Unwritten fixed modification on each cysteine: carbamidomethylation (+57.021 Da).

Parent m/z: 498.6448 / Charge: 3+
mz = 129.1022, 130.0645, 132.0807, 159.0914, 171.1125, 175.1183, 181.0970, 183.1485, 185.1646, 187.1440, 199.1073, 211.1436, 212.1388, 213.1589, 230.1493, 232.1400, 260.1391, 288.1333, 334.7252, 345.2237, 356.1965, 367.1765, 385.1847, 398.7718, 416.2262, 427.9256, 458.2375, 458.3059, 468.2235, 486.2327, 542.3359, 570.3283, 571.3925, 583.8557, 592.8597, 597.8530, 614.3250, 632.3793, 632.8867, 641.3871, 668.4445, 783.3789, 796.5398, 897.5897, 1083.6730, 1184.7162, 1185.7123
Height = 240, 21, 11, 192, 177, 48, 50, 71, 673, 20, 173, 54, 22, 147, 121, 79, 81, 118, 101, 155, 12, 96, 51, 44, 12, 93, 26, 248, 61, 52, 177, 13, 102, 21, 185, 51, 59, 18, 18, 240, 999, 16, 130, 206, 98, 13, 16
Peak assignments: y1 (175.1183) | y2 (232.1400) | y3 (345.2237) | y4 (458.3059) | y5 (571.3925) | y6 (668.4445) | y6 2+ (334.7252) | y7 (796.5398) | y7 2+ (398.7718) | y8 (897.5897) | y9 (1083.6730) | y9 2+ (542.3359) | y10 (1184.7162) | y10 2+ (592.8597) | y11 2+ (641.3871) | y11 3+ (427.9256) | b2 (213.1589) | y10-H2O 2+ (583.8557) | y11-H2O 2+ (632.3793) | a2 (185.1646) | int(IG) (171.1125) | int(PT-H2O) (181.0970) | int(PI-CO) (183.1485) | int(PT) (199.1073) | int(PI) (211.1436) | int(TK-H2O) (212.1388) | int(TK) (230.1493) | int(TW-CO) (260.1391) | int(TW) (288.1333) | int(PTW-H2O) (367.1765) | int(PTW) (385.1847) | int(WTK) (416.2262) | int(PTWT) (486.2327) | int(PTWTK) (614.3250) | Imm-W (159.0914) | y11-H2O 2+ isotope (632.8867) | y10 isotope (1185.7123)
Candidates, best first:
1) LVPTWTKPIIIGR [99%]
Elemental formula: C72H120N18O16
Matched intensity: 92%
Backbone bonds with an ion: 11 of 12
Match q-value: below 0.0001
Organism: Amycolatopsis mediterranei
Measured neutral mass: 1492.913 Da

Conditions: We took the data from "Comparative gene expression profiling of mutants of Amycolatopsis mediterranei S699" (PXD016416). The sample was taken from Amycolatopsis mediterranei S699. Sample conditions: material: cells. Enzymatic digestion was performed using trypsin. Measurements were performed with Q Exactive as the instrument.